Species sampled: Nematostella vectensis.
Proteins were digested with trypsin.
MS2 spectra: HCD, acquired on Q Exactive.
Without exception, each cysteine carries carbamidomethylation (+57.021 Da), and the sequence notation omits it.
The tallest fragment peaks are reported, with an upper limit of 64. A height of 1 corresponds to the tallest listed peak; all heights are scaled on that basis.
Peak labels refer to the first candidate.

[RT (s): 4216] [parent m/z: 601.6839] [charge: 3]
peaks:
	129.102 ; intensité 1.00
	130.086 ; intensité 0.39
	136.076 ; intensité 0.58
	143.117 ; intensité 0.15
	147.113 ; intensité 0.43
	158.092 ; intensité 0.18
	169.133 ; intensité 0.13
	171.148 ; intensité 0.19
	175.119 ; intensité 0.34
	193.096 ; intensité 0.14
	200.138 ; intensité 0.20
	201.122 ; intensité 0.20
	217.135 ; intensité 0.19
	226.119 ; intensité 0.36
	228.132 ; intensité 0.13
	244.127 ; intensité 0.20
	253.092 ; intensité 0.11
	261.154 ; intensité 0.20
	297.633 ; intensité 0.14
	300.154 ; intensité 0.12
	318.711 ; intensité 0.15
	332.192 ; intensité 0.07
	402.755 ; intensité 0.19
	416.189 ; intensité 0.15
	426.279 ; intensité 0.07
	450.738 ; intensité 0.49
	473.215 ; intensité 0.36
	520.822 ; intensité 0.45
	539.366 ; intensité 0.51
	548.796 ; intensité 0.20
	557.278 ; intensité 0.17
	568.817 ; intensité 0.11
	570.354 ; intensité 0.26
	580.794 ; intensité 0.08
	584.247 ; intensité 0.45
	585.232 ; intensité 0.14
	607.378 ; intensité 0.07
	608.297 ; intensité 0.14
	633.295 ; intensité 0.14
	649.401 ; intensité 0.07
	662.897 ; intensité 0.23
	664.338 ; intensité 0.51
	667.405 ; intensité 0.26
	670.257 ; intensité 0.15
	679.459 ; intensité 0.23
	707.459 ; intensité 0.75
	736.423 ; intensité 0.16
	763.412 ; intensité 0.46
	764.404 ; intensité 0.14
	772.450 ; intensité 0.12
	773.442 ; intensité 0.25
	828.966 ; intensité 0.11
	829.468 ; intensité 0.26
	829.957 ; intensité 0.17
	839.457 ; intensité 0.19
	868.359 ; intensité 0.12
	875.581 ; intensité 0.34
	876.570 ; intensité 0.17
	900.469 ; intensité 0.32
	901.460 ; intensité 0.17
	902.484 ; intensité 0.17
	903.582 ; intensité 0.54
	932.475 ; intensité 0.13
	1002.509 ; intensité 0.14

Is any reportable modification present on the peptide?
None to report.

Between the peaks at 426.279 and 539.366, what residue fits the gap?
The spacing of 113.087 matches leucine or isoleucine (L/I), whose residue mass is 113.084.

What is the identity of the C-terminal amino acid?
K = lysine.

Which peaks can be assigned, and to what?
147.113 -> y1 +K, 261.154 -> y2 +N, 332.192 -> y3 +A, 664.338 -> y6 +GQF, 763.412 -> y7 +V, 900.469 -> y8 +H, 450.738 -> y8^2, 548.796 -> y10^2 +PV, 426.279 -> b4, 539.366 -> b5 +L, 318.711 -> b6^2 +P, 707.459 -> b7 +A, 402.755 -> b8^2 +P, 903.582 -> b9 +V, 520.822 -> b10^2 +H, 570.354 -> b11^2 +V, 662.897 -> b13^2 +GQ, 736.423 -> b14^2 +F, 828.966 -> b16^2 +AN, 129.102 -> y1-18, 130.086 -> y1-17, 244.127 -> y2-17, 679.459 -> a7, 875.581 -> a9

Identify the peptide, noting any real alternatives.
#1 RLGVLPAPVHVGQFANK (confidence 99%)

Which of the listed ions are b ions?
b4, b5, b6, b7, b8, b9, b10, b11, b13, b14 and b16.